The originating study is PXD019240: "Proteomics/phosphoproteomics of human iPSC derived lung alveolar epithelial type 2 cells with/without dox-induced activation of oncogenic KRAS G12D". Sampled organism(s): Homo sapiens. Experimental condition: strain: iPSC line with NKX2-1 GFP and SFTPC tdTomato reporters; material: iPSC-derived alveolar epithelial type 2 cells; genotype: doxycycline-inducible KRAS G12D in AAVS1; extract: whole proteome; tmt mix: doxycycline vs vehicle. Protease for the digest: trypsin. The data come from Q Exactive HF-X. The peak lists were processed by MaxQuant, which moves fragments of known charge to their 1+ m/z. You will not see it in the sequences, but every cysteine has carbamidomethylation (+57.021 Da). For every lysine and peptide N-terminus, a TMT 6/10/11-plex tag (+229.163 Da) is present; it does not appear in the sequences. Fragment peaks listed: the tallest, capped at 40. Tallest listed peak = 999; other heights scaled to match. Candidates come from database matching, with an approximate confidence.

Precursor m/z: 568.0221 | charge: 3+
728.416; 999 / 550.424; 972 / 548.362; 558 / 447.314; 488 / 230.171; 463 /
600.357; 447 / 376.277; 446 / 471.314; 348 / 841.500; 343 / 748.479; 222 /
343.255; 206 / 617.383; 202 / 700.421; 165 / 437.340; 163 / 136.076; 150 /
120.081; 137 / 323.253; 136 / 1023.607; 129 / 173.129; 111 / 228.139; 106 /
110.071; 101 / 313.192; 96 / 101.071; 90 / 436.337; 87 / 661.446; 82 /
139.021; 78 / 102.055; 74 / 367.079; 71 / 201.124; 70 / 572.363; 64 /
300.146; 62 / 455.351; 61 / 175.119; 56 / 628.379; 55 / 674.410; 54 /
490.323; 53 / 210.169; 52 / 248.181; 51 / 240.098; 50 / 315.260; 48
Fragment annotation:
- 376.277: y1
- 447.314: y2
- 548.362: y3
- 661.446: y4
- 748.479: y5
- 343.255: b1
- 471.314: b2
- 600.357: b3
- 728.416: b4
- 841.500: b5
- 1023.607: b7-18
- 315.260: a1
- 572.363: a3
- 700.421: a4
- 173.129: int. LS-28
- 201.124: int. LS
- 101.071: Q immonium
- 102.055: E immonium
- 230.171: tag ion
Match: LQEQILSLTAK, probability 0.99
Mods: only the fixed ones
Matched intensity: 66%
Backbone bonds with an ion: 10 of 10
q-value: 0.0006
Organism: Homo sapiens
Measured neutral mass: 1701.044 Da